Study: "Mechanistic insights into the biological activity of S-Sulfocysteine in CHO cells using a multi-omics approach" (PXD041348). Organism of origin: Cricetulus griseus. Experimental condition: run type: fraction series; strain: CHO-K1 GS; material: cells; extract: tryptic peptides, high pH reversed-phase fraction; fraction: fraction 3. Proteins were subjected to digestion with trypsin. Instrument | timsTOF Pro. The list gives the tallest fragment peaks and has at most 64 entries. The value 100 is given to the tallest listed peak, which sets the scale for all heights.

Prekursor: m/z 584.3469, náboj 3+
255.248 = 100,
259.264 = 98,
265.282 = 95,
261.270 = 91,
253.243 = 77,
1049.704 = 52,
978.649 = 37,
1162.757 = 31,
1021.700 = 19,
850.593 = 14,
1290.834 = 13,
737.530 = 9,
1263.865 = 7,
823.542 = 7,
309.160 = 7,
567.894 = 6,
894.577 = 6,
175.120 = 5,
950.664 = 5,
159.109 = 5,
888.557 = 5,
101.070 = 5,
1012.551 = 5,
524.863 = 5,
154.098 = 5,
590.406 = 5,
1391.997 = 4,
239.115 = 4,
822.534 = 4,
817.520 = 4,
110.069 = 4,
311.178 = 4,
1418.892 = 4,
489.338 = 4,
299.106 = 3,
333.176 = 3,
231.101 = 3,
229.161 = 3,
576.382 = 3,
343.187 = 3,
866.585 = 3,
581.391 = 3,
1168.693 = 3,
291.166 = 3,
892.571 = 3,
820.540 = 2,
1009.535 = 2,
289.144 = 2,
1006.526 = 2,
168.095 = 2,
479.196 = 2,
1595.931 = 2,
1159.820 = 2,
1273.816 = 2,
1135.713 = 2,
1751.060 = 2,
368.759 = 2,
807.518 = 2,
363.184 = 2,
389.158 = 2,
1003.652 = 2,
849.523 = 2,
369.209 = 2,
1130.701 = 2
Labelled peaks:
m/z 101.070: imm Q
m/z 737.530: b1+
m/z 850.593: b2+
m/z 950.664: a3+
m/z 978.649: b3+
m/z 1021.700: a4+
m/z 1049.704: b4+
m/z 1273.816: b6-NH3+
m/z 1290.834: b6+
m/z 1418.892: b7+
Peptide call: [TMTpro]-K[TMTpro]IQALQQQAD
Match probability: 0.95
Close rivals: nothing close
Elemental formula: C64[13C]14H133N17[15N]4O23
Mass error: -2.6 ppm
Backbone bonds with an ion: 6 of 9
Peptide ends: one end was not made by the enzyme
Order taken from the database: L5-Q6, Q8-D10